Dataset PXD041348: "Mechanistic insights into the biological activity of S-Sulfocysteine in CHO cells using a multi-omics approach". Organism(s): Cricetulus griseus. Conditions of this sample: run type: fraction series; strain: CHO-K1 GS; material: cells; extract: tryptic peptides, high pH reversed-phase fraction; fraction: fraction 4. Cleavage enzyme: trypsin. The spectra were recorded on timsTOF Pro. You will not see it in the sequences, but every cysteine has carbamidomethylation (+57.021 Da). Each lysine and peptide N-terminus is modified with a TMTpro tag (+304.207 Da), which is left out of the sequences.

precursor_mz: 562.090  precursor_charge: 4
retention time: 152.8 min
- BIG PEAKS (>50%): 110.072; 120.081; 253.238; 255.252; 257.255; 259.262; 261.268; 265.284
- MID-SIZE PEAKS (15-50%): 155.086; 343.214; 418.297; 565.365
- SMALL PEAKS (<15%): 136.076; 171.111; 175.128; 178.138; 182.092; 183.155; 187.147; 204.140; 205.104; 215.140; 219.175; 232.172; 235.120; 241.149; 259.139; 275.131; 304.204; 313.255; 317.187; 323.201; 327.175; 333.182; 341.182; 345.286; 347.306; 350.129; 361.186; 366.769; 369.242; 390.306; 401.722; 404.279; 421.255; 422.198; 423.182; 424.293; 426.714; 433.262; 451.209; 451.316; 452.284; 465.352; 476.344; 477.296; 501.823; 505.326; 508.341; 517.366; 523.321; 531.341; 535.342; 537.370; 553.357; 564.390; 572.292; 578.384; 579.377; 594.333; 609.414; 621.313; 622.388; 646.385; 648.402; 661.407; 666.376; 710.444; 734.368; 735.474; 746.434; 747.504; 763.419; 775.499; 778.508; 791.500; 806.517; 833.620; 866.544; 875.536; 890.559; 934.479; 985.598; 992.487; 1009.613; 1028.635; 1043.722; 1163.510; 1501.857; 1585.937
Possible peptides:
  LFPLIQAMHPTLAGK (confidence 0.99)
Residues the ladder does not order: P3-L4, I5-M8, P10-L12
Peak annotations:
mz,ion
451.316,y1+
508.341,y2+
579.377,y3+
890.559,y6+
343.214,y7+++
418.297,b1+
565.365,b2+
775.499,b4+
1009.613,y7-H2O+
390.306,a1+
537.370,a2+
747.504,a4+
452.284,int PLIQ
523.321,int PLIQA
110.072,imm. H
120.081,imm. F